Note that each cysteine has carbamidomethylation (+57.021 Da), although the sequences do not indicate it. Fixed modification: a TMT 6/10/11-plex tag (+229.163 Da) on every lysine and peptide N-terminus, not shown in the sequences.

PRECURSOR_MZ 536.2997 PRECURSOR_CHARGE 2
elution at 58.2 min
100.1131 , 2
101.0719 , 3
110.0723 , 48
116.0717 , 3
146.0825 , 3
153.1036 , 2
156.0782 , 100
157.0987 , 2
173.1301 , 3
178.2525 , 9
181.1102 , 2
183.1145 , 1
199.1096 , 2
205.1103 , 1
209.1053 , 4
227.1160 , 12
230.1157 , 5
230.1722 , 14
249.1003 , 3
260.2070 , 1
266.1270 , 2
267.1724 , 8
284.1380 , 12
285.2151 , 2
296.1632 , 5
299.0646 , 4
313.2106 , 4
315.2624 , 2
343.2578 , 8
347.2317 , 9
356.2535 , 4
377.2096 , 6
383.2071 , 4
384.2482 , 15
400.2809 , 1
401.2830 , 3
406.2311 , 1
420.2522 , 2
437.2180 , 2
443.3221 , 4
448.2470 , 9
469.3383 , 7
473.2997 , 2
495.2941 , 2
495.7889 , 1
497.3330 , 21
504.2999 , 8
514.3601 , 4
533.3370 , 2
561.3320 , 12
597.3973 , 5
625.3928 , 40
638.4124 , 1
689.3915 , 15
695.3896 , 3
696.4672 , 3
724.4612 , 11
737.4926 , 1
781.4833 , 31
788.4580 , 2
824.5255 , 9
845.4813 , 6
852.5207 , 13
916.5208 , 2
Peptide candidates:
#1 M[+15.9949]AIQVGAH (99%)
Modified residues: oxidation on M1
Error: +9.6 ppm
Intensity explained: 75%
Protein: Alanine dehydrogenase (Dhaf_2068, B8FRW7)
Residues: 140-147
Fragment assignments:
101.0719,immonium Q
110.0723,immonium H
156.0782,y1
157.0987,int(VG)
209.1053,y2-H2O
227.1160,y2
230.1722,whole tag
266.1270,y3-H2O
284.1380,y3
377.2096,b1
383.2071,y4
384.2482,b2-CH4SO
420.2522,a2
448.2470,b2
497.3330,b3-CH4SO
504.2999,precursor-CH4SO++
533.3370,a3
561.3320,b3
625.3928,b4-CH4SO
689.3915,b4
695.3896,y7
724.4612,b5-CH4SO
781.4833,b6-CH4SO
788.4580,b5
845.4813,b6
852.5207,b7-CH4SO
916.5208,b7

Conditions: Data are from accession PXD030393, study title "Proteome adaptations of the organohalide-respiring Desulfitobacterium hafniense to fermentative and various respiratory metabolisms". The sample is from Desulfitobacterium hafniense DCB-2. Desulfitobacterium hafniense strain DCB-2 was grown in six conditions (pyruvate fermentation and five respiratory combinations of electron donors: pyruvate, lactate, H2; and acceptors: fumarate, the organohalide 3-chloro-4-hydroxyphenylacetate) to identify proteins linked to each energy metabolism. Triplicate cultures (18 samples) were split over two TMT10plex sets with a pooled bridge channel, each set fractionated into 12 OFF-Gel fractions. Sample details: strain: DCB-2; material: cells; extract: OFF-Gel peptide fraction; fraction: 10. The protease here was trypsin. Spectra were acquired by HCD fragmentation; the instrument was Orbitrap Fusion Lumos.